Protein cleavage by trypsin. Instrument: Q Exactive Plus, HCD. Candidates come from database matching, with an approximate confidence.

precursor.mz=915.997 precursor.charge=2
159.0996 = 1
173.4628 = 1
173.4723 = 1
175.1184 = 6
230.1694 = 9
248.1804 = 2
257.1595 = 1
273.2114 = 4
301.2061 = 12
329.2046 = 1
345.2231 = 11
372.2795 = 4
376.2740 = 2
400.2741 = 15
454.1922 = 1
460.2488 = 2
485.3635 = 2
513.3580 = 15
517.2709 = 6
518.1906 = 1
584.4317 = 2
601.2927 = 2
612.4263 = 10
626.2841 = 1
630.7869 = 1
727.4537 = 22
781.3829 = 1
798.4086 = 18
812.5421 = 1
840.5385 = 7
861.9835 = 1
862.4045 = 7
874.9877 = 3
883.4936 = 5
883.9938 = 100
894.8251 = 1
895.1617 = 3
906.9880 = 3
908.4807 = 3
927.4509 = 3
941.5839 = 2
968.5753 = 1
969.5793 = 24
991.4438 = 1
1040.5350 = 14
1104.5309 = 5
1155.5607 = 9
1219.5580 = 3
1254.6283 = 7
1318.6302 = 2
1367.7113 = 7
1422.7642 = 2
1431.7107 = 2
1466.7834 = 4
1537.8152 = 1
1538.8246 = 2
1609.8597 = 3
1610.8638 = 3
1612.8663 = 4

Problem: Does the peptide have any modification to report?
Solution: Yes. Modification(s): a TMT 6/10/11-plex tag on the N-terminus and oxidation on M11.

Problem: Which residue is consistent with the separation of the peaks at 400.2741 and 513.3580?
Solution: With a residue mass of 113.0841, leucine or isoleucine (L/I) matches the gap of 113.0839.

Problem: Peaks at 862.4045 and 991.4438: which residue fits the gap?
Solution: The gap comes to 129.0393. The residue that fits is glutamate (E), residue mass 129.0426.

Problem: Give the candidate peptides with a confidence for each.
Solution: (tmt)-AVLVDLEPGTM(ox)DAVR - 0.98

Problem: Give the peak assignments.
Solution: 175.12 -> y1, 230.17 -> intact tag, 257.16 -> y2-NH3, 273.21 -> a1, 301.21 -> b1, 345.22 -> y3, 372.28 -> a2, 400.27 -> b2, 460.25 -> y4, 485.36 -> a3, 513.36 -> b3, 518.19 -> int PGTM(ox)D, 584.43 -> a4, 612.43 -> b4, 727.45 -> b5, 798.41 -> y8-CH4SO, 812.54 -> a6, 840.54 -> b6, 862.40 -> y8, 883.99 -> precursor-CH4SO++, 906.99 -> precursor-H2O++, 927.45 -> y9-CH4SO, 941.58 -> a7, 969.58 -> b7, 991.44 -> y9, 1040.54 -> y10-CH4SO, 1104.53 -> y10, 1155.56 -> y11-CH4SO, 1219.56 -> y11, 1254.63 -> y12-CH4SO, 1318.63 -> y12, 1367.71 -> y13-CH4SO, 1422.76 -> b12-CH4SO, 1431.71 -> y13, 1466.78 -> y14-CH4SO

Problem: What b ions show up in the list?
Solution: b1, b2, b3, b4, b5, b6 and b7.

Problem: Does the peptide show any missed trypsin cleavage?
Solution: No.

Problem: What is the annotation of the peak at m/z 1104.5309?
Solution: The ion observed at m/z 1104.5309 is y10. It represents the last 10 residues (LEPGTMDAVR), charge 1+.